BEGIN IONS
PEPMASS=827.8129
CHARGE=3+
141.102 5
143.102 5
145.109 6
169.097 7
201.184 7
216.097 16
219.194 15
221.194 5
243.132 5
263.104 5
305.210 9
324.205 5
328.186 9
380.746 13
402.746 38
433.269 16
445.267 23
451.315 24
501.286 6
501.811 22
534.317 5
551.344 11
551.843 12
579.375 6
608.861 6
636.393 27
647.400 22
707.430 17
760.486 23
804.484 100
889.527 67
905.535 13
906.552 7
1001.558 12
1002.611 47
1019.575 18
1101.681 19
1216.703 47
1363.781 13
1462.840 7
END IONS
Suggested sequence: [+304.2054]-QTLLELVDFVNTPAGQK[+304.2054], probability 0.99
Mods: an iTRAQ 8-plex tag on the N-terminus and an iTRAQ 8-plex tag on K17
Theoretical neutral mass: 2480.4100 Da
Precursor error: +2.8 ppm
Bond coverage: 16 of 16
Protein match: Serine/threonine protein phosphatase 2A regulatory subunit (PTTT1_LOCUS55656, A0A8J9SHK1)
Protein positions: 44-60
Observed mass: 2480.417 Da
Order not shown by the fragments: none
Fragment annotation:
mz,ion
804.484,y5
889.527,b5
1216.703,b8
1002.611,b6
402.746,y5++
636.393,y3
451.315,y1
760.486,b4
647.400,b3
1101.681,b7
1019.575,y7
707.430,y4
216.097,NT internal
433.269,b1
1363.781,b9
905.535,y6
1001.558,y7-H2O
328.186,LVD internal
305.210,whole tag
1462.840,b10
169.097,PA internal
579.375,y2
501.286,y7-H2O++
263.104,DF internal
534.317,b2
141.102,PA-CO internal
243.132,LE internal

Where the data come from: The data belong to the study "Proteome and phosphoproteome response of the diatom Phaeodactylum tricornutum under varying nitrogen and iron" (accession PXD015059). Sample species: Phaeodactylum tricornutum. Sample details: material: cells. Proteolysis was carried out with trypsin. Acquisition instrument: LTQ Orbitrap Velos.